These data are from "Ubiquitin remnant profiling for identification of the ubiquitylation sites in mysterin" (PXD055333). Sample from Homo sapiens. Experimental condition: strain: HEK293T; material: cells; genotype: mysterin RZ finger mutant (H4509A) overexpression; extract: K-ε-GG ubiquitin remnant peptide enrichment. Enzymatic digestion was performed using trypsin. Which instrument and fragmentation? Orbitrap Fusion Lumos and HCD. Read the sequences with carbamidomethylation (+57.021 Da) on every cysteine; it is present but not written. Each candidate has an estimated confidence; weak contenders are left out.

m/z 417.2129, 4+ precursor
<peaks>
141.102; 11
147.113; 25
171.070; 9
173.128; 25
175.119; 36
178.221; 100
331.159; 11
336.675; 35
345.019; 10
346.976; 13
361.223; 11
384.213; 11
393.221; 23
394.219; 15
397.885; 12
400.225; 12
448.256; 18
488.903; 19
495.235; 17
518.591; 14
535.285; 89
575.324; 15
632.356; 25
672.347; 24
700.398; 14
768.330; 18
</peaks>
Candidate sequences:
#1 LASDHK[+114.0429]DIHSSVSR (prob. 90%)
Modified residues: a diglycine remnant of ubiquitin on K6; Elemental formula: C68H112N24O25; Mass error: -0.3 ppm; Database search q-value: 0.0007; Precursor neutral mass: 1664.822 Da
Fragment ions:
y1	175.119
y6^2	336.675
y3	361.223
y7-H2O^2	384.213
y7^2	393.221
y4	448.256
DHK[+114.0429] internal	495.235
y5	535.285
y6	672.347